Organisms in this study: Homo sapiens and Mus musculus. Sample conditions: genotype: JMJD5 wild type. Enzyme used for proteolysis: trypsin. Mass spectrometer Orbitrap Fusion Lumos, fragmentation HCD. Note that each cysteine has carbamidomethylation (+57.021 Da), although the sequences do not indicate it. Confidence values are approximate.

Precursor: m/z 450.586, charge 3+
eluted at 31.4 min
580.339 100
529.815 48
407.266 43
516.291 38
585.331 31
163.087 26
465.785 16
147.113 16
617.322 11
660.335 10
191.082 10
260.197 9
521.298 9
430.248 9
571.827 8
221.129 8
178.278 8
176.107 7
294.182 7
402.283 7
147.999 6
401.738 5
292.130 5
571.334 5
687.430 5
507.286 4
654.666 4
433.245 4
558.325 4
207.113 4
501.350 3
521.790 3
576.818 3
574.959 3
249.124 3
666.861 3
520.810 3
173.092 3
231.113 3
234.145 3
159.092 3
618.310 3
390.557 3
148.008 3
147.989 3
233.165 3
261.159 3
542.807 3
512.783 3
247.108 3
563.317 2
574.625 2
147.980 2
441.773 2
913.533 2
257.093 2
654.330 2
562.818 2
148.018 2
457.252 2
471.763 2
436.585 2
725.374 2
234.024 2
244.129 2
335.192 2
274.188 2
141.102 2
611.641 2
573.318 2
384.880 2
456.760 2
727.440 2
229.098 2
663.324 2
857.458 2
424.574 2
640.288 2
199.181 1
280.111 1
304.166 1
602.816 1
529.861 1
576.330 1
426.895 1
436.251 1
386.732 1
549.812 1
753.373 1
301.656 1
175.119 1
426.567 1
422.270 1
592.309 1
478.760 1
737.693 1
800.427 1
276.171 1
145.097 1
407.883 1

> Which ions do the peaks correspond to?
147.113 y1 +K | 402.283 y3 +VR | 501.350 y4 +V | 687.430 y5 +W | 422.270 y6++ +R | 465.785 y7++ +S | 529.815 y8++ +Q | 580.339 y9++ +T | 191.082 b1 +(+43.01)-F | 292.130 b2 +T | 663.324 b5 +QSR | 913.533 y7-NH3 | 520.810 y8-H2O++ | 521.298 y8-NH3++ | 571.334 y9-H2O++ | 571.827 y9-NH3++ | 163.087 a1 | 159.092 imm W

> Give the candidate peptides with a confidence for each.
#1 (+43.01)-FTQSRWVVRK (0.90)

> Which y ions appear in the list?
y1, y3, y4, y5, y6, y7, y8 and y9.